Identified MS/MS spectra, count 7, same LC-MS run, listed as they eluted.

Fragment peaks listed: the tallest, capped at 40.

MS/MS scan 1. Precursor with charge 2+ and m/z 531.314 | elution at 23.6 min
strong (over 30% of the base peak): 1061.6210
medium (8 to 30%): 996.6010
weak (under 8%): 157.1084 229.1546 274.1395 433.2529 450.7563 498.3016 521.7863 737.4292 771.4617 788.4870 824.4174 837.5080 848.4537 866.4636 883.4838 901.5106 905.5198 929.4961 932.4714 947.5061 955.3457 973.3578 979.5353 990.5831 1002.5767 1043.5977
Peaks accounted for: 274.1395: y3 +PSA | 737.4292: y7 | 905.5198: y9 +PA | 788.4870: b7 | 771.4617: b7-NH3 | 1061.6210: p
Candidate sequences: {"RPAPPLRPSA": 0.90}
Explained intensity: 62%; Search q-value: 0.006; Observed mass: 1060.613 Da

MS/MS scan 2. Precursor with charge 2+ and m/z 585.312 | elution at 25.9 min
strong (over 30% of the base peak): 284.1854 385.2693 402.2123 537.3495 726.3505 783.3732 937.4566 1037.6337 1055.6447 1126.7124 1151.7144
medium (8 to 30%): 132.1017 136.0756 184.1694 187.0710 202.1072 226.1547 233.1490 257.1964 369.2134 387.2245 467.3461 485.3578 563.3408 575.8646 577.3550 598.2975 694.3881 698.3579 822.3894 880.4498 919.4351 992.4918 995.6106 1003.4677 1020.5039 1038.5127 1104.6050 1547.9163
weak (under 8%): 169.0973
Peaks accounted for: 132.1017: y1 +L | 233.1490: y2 +T | 169.0973: b2 +AP | 694.3881: b7 | 880.4498: b9 +GE | 937.4566: b10 +G | 1038.5127: b11 +T | 1020.5039: b11-H2O
Candidate sequences: {"APKPTQAGEGTL": 0.90}
Explained intensity: 14%; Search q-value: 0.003; Organism: Homo sapiens; Observed mass: 1168.609 Da

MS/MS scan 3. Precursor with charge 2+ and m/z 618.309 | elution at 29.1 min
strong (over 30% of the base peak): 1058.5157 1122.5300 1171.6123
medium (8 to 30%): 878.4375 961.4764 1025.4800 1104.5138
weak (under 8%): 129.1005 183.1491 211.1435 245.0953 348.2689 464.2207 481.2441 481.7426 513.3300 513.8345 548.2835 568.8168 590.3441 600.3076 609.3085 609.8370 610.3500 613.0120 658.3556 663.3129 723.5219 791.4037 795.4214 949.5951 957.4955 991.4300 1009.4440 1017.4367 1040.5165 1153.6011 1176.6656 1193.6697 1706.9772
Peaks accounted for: 548.2835: y4 | 663.3129: y5 +D | 791.4037: y6 +K | 878.4375: y7 +S | 1025.4800: y8 +M[+15.9949] | 1122.5300: y9 +P | 211.1435: b2 +LP | 1104.5138: b9 | 961.4764: y8-CH4SO | 1040.5165: b9-CH4SO | 183.1491: a2 | 609.3085: p-H2O 2+ | 245.0953: internal PM[+15.9949]
Candidate sequences: {"LPM[+15.9949]SKDRMEL": 0.99}
Explained intensity: 52%; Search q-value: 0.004; Organism: Homo sapiens; Observed mass: 1234.603 Da

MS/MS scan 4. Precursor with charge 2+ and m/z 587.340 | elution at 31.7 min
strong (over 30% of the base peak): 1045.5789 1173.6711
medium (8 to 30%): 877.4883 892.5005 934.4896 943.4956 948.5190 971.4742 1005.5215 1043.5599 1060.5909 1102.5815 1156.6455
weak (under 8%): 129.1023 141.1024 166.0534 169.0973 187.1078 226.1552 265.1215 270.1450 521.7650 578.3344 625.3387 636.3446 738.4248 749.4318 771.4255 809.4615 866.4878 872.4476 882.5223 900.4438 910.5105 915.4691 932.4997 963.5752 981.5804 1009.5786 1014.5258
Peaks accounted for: 636.3446: y5 | 749.4318: y6 +I | 877.4883: y7 +Q | 948.5190: y8 +A | 1045.5789: y9 +P | 226.1552: b2 +KP | 578.3344: p-H2O 2+ | 1173.6711: p
Candidate sequences: {"KPAQIRFSNI": 0.99}
Explained intensity: 50%; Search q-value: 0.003; Organism: Homo sapiens; Observed mass: 1172.665 Da
Likely interfering peptide: APAYQRFHAL, 2+, precursor 587.31. Ions: 169.0973: b2 | 771.4255: y6 | 934.4896: y7 | 1005.5215: y8 | 1102.5815: y9

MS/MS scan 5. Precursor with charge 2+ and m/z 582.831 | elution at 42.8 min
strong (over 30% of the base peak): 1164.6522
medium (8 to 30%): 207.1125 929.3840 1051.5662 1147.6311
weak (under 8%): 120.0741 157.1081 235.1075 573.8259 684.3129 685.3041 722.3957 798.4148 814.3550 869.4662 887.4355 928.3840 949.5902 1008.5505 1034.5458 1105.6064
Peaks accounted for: 798.4148: y6 | 1008.5505: y8 +PI | 722.3957: b6-NH3 | 869.4662: b7-NH3 | 573.8259: p-H2O 2+ | 1164.6522: p
Candidate sequences: {"RPISERFFL": 0.90}
Explained intensity: 61%; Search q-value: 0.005; Organism: Homo sapiens; Observed mass: 1163.647 Da

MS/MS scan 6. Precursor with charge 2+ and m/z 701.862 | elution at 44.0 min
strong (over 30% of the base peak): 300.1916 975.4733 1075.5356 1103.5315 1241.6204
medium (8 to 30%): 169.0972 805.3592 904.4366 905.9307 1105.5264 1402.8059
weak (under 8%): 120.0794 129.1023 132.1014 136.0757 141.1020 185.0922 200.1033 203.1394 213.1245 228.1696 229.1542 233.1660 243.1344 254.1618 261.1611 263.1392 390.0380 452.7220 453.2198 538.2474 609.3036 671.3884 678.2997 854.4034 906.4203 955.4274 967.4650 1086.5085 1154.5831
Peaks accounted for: 132.1014: y1 +L | 203.1394: y2 +A | 300.1916: y3 +P | 254.1618: b2 +RP | 904.4366: b7 | 452.7220: b7 2+ | 975.4733: b8 +A | 1103.5315: b9 +Q | 1086.5085: b9-NH3 | 1075.5356: a9 | 141.1020: internal PA-CO | 169.0972: internal PA | 200.1033: internal AQ | 136.0757: Imm-Y
Candidate sequences: {"RPYQMEVAQPAL": 0.98}
Explained intensity: 62%; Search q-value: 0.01; Organism: Homo sapiens; Observed mass: 1401.709 Da

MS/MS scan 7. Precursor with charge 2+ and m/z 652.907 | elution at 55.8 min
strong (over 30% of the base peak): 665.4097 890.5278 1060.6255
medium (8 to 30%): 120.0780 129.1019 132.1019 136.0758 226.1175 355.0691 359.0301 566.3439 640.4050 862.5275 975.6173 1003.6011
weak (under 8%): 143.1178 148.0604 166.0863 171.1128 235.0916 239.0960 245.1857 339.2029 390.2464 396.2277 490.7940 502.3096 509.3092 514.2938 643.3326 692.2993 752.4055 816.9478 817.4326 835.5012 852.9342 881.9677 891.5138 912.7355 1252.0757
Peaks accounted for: 132.1019: y1 +L | 245.1857: y2 +I | 640.4050: y6 | 665.4097: b6 | 890.5278: b8 +PQ | 1003.6011: b9 +L | 502.3096: b9 2+ | 1060.6255: b10 +G | 862.5275: a8 | 143.1178: internal LG-CO | 171.1128: internal LG | 226.1175: internal QP | 339.2029: internal LQP | 509.3092: internal PQLGI | 566.3439: internal PRALQ
Candidate sequences: {"VPRALQPQLGIL": 0.90}
Explained intensity: 66%; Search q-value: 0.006; Organism: Homo sapiens; Observed mass: 1303.799 Da

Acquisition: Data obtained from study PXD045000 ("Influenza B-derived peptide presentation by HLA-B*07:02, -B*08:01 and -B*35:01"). Species of origin: Homo sapiens. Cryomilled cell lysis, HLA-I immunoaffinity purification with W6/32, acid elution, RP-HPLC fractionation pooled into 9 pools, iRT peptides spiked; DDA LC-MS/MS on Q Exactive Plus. Protease: none.